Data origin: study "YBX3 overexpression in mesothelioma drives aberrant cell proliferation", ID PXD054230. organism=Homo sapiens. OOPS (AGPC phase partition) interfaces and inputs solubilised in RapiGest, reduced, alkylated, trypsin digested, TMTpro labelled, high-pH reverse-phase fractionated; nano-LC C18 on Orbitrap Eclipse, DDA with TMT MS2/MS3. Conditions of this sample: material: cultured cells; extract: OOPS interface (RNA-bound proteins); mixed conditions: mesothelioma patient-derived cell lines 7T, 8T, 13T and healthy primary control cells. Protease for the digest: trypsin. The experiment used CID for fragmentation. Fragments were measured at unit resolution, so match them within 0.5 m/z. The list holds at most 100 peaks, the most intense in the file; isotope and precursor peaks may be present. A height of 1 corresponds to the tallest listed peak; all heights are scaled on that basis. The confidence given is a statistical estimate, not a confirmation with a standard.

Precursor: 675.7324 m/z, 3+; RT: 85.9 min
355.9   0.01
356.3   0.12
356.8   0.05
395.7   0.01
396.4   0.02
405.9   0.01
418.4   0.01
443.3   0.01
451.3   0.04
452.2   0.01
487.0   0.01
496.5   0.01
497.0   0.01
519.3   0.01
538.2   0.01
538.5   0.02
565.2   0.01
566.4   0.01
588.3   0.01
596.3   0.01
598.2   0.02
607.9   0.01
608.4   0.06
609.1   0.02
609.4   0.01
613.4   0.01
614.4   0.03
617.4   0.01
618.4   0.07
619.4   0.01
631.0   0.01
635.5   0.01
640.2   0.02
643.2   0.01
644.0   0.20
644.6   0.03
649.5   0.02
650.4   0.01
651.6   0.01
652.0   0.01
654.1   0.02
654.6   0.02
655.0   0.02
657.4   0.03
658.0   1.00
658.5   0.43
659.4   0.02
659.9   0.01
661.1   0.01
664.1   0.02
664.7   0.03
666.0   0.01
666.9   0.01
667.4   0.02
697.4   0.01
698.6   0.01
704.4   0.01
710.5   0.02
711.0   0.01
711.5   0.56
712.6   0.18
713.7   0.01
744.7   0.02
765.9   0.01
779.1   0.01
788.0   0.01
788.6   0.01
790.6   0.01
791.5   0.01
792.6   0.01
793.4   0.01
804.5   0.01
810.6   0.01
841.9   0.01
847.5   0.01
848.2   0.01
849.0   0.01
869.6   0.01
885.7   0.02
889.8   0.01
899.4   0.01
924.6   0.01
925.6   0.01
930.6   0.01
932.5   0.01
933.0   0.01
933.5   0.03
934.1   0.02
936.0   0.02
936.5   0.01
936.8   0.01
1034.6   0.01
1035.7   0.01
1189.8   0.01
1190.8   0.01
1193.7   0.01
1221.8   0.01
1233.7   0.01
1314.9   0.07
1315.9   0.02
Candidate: (tmtpro)-LTVPGLSENVPYK(tmtpro)
Reliability: 99%
Formula: C81[13C]14H155N17[15N]4O26
Calculated mass: 2024.1803 Da
Backbone bonds with an ion: 5 of 12
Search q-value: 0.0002
From protein: Integrin beta-4 (ITGB4, P16144)
Protein positions: 1701-1713
Precursor neutral mass: 2024.175 Da
Residues the ladder does not order: L1-V3, P4-N9
Interpreted peaks:
y(3)(2+): 356.3
y(1): 451.3
y(1) 13C: 452.2
b(9)(2+): 608.4
y(2): 614.4
b(3): 618.4
b(3) 13C: 619.4
b(10)(2+): 658.0
y(3): 711.5
y(3) 13C: 712.6
b(10): 1314.9
b(10) 13C: 1315.9